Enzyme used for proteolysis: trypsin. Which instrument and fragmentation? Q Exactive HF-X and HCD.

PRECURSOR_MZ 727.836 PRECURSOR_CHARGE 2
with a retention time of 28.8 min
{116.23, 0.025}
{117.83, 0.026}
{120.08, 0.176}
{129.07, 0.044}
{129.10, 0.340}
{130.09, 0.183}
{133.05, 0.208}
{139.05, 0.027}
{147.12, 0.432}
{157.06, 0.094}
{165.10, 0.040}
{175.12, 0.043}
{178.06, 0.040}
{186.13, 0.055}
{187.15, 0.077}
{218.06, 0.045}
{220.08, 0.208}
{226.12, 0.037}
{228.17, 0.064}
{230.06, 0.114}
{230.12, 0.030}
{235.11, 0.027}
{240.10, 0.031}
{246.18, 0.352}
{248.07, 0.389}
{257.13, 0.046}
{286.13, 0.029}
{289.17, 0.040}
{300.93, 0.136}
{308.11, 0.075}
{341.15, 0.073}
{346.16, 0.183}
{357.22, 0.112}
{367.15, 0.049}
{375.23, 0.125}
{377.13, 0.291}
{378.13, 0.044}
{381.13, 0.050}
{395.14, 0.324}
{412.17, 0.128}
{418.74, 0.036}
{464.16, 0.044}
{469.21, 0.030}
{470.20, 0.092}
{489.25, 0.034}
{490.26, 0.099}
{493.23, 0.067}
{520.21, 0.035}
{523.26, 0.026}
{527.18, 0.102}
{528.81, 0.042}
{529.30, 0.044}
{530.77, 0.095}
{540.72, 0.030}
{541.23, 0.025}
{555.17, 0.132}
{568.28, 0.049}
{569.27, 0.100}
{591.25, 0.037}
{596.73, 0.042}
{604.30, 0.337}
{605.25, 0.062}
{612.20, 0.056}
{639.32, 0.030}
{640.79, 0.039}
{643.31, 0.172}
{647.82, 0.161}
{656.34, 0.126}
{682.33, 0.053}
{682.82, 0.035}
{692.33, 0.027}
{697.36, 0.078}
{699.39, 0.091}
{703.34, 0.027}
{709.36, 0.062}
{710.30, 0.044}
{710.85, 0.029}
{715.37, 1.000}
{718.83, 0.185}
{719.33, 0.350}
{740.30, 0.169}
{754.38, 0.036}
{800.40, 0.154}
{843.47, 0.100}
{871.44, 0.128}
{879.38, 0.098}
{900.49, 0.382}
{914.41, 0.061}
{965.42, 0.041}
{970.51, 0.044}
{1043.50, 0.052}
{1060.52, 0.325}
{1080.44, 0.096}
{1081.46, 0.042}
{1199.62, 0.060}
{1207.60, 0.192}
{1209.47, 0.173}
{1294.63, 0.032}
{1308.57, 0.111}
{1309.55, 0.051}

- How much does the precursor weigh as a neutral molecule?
  That works out to 1453.657 Da: (m/z − 1.00728) × 2.

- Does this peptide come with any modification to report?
  Yep: carbamidomethylation on C1 and carbamidomethylation on C4.

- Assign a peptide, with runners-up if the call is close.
  C(cam)SFC(cam)GKPQDEVK
Estimated confidence: 99%

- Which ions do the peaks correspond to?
  m/z 147.12: y1 +K
m/z 246.18: y2 +V
m/z 375.23: y3 +E
m/z 490.26: y4 +D
m/z 715.37: y6 +PQ
m/z 843.47: y7 +K
m/z 900.49: y8 +G
m/z 1060.52: y9 +C(cam)
m/z 530.77: y9(2+)
m/z 1207.60: y10 +F
m/z 604.30: y10(2+)
m/z 1294.63: y11 +S
m/z 647.82: y11(2+)
m/z 248.07: b2 +C(cam)S
m/z 395.14: b3 +F
m/z 555.17: b4 +C(cam)
m/z 612.20: b5 +G
m/z 740.30: b6 +K
m/z 965.42: b8 +PQ
m/z 1080.44: b9 +D
m/z 605.25: b10(2+) +E
m/z 1308.57: b11 +V
m/z 129.10: y1-H2O
m/z 130.09: y1-NH3
m/z 228.17: y2-H2O
m/z 357.22: y3-H2O
m/z 697.36: y6-H2O
m/z 1043.50: y9-NH3
m/z 230.06: b2-H2O
m/z 377.13: b3-H2O
m/z 596.73: b10-NH3(2+)
m/z 133.05: a1
m/z 220.08: a2
m/z 367.15: a3
m/z 527.18: a4
m/z 718.83: parent-H2O(2+)
m/z 186.13: int. GK
m/z 218.06: int. C(cam)G
m/z 226.12: int. PQ
m/z 235.11: int. SF
m/z 308.11: int. FC(cam)
m/z 341.15: int. PQD
m/z 346.16: int. C(cam)GK
m/z 470.20: int. PQDE
m/z 493.23: int. FC(cam)GK
m/z 569.27: int. PQDEV
m/z 120.08: imm(F)

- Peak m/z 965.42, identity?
  The peak at m/z 965.42 is b8: the first 8 residues (CSFCGKPQ), charge 1+.

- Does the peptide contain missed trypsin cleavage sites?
  Missed sites: 0.